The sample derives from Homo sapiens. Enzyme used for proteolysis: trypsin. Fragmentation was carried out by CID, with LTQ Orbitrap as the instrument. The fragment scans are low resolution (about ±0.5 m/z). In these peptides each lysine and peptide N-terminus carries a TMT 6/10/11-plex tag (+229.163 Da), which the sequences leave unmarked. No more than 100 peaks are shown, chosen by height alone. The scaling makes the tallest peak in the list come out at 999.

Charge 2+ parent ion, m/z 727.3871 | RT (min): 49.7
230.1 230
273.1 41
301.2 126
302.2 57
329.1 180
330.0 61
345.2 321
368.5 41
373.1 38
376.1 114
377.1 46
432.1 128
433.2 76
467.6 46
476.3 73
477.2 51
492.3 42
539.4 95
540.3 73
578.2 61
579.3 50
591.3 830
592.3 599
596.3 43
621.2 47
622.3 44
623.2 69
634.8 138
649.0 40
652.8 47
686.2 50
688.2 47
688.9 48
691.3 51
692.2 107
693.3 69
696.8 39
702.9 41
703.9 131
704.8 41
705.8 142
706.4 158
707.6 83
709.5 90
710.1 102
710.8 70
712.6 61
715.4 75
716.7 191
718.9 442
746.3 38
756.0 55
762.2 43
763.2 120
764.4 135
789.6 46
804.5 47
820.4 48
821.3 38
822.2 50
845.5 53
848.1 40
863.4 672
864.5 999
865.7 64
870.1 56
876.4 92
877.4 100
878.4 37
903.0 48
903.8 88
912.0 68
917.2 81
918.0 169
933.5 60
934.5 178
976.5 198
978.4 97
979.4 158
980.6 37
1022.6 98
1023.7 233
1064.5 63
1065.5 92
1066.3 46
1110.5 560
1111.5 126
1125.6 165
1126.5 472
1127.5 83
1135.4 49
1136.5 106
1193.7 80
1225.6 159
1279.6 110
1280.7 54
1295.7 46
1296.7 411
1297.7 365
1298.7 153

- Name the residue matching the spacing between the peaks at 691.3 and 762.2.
  gap=70.9; residue=alanine (A); residue mass=71.0

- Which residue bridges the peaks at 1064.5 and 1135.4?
  Gap: 70.9 | Match: alanine (A) | Residue mass: 71.0

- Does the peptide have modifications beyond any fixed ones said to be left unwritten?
  No modification to report.

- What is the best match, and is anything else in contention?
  {"VFDTALGMAGSR": "99%"}

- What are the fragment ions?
  578.2 y6; 691.3 y7; 762.2 y8; 863.4 y9; 432.1 y9²⁺; 978.4 y10; 1125.6 y11; 329.1 b1; 476.3 b2; 591.3 b3; 692.2 b4; 763.2 b5; 876.4 b6; 933.5 b7; 1064.5 b8; 1135.4 b9; 1279.6 b11; 301.2 a1; 1280.7 b11+i